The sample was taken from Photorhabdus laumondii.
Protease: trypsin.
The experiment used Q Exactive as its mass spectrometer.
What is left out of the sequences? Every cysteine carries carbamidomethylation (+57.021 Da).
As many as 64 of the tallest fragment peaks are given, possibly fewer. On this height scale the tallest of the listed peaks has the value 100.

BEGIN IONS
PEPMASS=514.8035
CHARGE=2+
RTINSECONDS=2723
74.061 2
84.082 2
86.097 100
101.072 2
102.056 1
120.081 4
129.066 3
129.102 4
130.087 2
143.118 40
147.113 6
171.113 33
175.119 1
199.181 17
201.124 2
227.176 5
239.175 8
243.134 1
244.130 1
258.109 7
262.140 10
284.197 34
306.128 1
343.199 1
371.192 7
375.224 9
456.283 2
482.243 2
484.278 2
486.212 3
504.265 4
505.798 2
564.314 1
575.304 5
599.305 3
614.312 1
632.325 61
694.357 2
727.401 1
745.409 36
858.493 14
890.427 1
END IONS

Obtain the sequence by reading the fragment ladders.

At charge 2+, a precursor m/z of 514.8035 gives a neutral mass of 1027.592 Da.

y ladder from the C-terminus, baseline water + proton = 19.018:
y1 147.113: +128.095 = K
y2 262.140: +115.027 = D
y3 375.224: +113.084 = L/I
y4 504.265: +129.041 = E
y5 575.304: +71.039 = A
y6 632.325: +57.021 = G
y7 745.409: +113.084 = L/I
y8 858.493: +113.084 = L/I
From the last y ion up to MH+: 170.11 = a gap that fits A + V, or G + L/I (order open)

b series, N-terminal residue first, counted from a proton (1.007):
b2 171.113: +170.106 = a gap that fits A + V, or G + L/I (order open)
b3 284.197: +113.084 = L/I

Result: <gap 170.106>LLGAELDK, incomplete where a mass is shown. L = Leu or Ile.

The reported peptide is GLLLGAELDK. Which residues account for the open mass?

170.106 = GL (calculated 170.106)
Calculated mass 1027.591 Da; observed 1027.592 Da.

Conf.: high, 99%
Interpreted peaks: 84.08 is immonium K-NH3, 86.10 is immonium L/I, 101.07 is GA-CO internal, 102.06 is immonium E, 129.07 is GA internal, 129.10 is y1-H2O+, 130.09 is y1-NH3+, 143.12 is a2+, 147.11 is y1+, 171.11 is b2+, 199.18 is LL-CO internal, 227.18 is LL internal, 243.13 is EL internal, 244.13 is y2-H2O+, 258.11 is GAE internal, 262.14 is y2+, 284.20 is b3+, 371.19 is LGAE internal, 375.22 is y3+, 504.27 is y4+, 505.80 is p-H2O++, 575.30 is y5+, 614.31 is y6-H2O+, 632.33 is y6+, 727.40 is y7-H2O+, 745.41 is y7+, 858.49 is y8+